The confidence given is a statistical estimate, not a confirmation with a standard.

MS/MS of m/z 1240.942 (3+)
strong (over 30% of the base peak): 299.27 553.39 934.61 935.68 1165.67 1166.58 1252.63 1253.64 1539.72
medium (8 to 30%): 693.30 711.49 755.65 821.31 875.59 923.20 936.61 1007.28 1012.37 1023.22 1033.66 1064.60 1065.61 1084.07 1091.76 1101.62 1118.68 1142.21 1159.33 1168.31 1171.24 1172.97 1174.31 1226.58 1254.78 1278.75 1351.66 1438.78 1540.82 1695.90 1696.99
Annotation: [(693.30, "y6"), (1252.63, "y11"), (1351.66, "y12"), (1438.78, "y13"), (1539.72, "y14"), (1695.90, "y16"), (1023.22, "y19++"), (299.27, "b3"), (711.49, "b7"), (1064.60, "b10"), (1091.76, "b21++"), (1142.21, "b22++"), (1165.67, "b11 or y10"), (1278.75, "b25++ or y24++"), (1253.64, "y11 isotope"), (1540.82, "y14 isotope"), (1696.99, "y16 isotope")]
Hits:
1) NIAIGKNPQQTPVSDIM(ox)TTGVTSVSPDMEMSQVTK: highly likely
Mods: oxidation on M17; Molecular formula: C155H262N42O57S3; Calculated mass: 3719.8056 Da; Bonds covered: 10 of 34; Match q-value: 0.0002; Protein's organism: Ruminiclostridium cellulolyticum; Observed mass: 3719.804 Da; Order not fixed by the main ion series: N1-A3, I4-N7, P8-Q10, T11-I16, M17-T19, G20-V21, S25-E29, M30-K35

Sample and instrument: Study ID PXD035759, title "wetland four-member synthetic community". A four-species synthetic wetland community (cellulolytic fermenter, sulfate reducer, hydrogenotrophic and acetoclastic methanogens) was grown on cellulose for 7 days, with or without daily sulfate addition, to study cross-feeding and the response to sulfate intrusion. Sample details: organism: Ruminiclostridium cellulolyticum + Desulfovibrio vulgaris + Methanospirillum hungatei + Methanosaeta concilii; strain: H10 + Hildenborough + JF-1 + GP6; material: cells (quad-culture cell pellet); medium: modified VM medium with 10 g/L cellulose. Peptides were generated by digestion with trypsin. Mass spectrometer LTQ Orbitrap Elite, fragmentation HCD. The fragment scans are low resolution (about ±0.5 m/z).